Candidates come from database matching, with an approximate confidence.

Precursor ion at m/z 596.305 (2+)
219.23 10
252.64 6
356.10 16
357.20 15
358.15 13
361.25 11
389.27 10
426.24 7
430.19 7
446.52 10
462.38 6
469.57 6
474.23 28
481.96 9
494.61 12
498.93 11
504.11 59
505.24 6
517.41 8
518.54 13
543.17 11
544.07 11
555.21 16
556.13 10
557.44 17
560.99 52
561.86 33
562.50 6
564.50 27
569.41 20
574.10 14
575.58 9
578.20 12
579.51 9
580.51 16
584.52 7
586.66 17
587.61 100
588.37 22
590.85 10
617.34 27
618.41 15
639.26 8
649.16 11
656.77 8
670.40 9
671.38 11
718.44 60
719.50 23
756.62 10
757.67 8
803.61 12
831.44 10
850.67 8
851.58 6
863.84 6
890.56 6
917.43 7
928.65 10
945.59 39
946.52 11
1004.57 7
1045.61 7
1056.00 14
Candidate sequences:
* M[Oxidation]VNLTIDNQK | 0.99
Mods: oxidation on M1; Elemental formula: C49H86N14O18S; Calculated monoisotopic mass: 1190.5965 Da; Bond coverage: 8 of 9; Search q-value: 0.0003; Neutral mass: 1190.595 Da
Fragment assignments: 389.27 (y3+); 504.11 (y4+); 617.34 (y5+); 718.44 (y6+); 831.44 (y7+); 945.59 (y8+); 361.25 (b3+); 474.23 (b4+); 803.61 (b7+); 917.43 (b8+); 1045.61 (b9+); 557.44 (b5-H2O+); 670.40 (b6-H2O+); 671.38 (b6-NH3+); 219.23 (a2+); 587.61 (prec-H2O++); 505.24 (y4+ M+1); 719.50 (y6+ M+1); 946.52 (y8+ M+1)

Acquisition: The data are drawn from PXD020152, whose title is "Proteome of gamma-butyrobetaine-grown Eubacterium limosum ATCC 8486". The biological source of the sample is Eubacterium limosum. Sample conditions: strain: ATCC 8486; genome: CP019962.1; material: cells; treatment: gamma-butyrobetaine as growth substrate; dose: 50 mM; medium: defined anaerobic low salt medium. Digest: trypsin. Data were collected on Orbitrap Fusion. Fragment tolerance: 0.5 m/z.